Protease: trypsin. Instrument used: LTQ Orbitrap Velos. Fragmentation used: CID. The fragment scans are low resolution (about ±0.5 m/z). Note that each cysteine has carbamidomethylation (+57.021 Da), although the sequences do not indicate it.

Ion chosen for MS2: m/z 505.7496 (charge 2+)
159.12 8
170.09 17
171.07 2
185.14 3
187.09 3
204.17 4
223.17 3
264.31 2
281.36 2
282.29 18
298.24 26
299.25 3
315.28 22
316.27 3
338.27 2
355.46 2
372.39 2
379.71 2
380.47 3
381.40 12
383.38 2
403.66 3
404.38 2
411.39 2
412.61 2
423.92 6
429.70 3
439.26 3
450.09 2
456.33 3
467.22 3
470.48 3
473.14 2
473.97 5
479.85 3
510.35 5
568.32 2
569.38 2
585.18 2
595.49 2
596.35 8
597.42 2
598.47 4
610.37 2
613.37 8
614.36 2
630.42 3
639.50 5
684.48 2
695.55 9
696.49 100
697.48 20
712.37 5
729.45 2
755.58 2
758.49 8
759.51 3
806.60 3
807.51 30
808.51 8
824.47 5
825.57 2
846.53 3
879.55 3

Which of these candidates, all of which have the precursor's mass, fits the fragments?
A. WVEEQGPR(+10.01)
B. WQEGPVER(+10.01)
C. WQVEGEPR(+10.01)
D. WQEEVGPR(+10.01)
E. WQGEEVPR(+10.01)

Select E (WQGEEVPR(+10.01)).

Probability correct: 99%
Interpreted peaks: y_6 (696.49) | y_7-NH3 (807.51) | b_2-NH3 (298.24) | b_2 (315.28) | y_6 M+1 (697.48) | y_2 (282.29) | y_3 (381.40) | b_5-NH3 (613.37) | y_7 (824.47) | y_4 (510.35) | y_5 (639.50) | b_6-NH3 (712.37) | y_1 (185.14) | b_5 (630.42) | y_7-H2O (806.60) | b_5-NH3 M+1 (614.36) | b_6 (729.45) | y_7 M+1 (825.57)